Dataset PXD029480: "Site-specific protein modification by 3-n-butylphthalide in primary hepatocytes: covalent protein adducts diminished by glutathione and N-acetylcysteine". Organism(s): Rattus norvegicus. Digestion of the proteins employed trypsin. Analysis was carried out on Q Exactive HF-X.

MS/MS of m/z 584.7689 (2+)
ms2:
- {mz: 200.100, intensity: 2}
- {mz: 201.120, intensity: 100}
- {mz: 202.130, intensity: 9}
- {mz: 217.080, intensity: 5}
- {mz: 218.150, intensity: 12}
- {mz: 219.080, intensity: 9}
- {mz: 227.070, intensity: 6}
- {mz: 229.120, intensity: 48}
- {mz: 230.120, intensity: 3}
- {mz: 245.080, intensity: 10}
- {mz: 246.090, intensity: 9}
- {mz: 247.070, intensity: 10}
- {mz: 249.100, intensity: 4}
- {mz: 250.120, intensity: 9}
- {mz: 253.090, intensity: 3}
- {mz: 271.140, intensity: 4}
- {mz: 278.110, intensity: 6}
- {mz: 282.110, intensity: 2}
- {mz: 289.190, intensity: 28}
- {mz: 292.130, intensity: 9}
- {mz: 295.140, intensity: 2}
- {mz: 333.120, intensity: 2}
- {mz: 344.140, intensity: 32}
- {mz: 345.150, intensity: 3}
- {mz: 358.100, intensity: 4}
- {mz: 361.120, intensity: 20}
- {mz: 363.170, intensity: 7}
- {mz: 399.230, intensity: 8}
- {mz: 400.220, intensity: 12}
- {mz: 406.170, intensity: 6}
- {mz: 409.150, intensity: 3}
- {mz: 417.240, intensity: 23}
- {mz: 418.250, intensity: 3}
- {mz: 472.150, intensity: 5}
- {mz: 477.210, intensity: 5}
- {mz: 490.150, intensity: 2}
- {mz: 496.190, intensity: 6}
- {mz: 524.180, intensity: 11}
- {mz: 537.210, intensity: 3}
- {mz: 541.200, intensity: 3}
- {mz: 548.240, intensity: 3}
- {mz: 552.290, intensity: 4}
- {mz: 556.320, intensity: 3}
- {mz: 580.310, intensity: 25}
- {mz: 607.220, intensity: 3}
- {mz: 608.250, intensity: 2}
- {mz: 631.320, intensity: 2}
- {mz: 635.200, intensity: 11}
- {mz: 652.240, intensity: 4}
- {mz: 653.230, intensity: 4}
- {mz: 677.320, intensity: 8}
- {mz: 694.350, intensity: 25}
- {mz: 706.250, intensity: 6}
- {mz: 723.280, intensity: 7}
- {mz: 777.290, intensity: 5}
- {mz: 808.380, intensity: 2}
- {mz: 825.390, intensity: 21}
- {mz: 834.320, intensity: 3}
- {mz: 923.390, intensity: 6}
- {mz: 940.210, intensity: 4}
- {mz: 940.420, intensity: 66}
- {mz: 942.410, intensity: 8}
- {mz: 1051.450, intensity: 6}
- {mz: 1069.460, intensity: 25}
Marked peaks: 201.120 (a2); 218.150 (y2); 229.120 (b2); 246.090 (internal MN); 271.140 (internal QAA); 289.190 (y3); 292.130 (internal YQ); 344.140 (b3); 361.120 (internal DMN); 400.220 (y4-NH3); 406.170 (internal NYQ); 417.240 (y4); 477.210 (internal NYQA); 524.180 (internal DMNY); 537.210 (internal MNYQ); 580.310 (y5); 677.320 (y6-NH3); 694.350 (y6); 825.390 (y7); 923.390 (y8-NH3); 940.420 (y8); 1051.450 (y9-H2O); 1069.460 (y9)
Candidates:
1. VEDMNYQAAK - very high
Modifications: none
Precursor error: +0.2 ppm
Explained intensity: 72%
Source protein: Long-chain-fatty-acid--CoA ligase 1 (Acsl1, P18163)
Order not shown by the fragments: A9-K10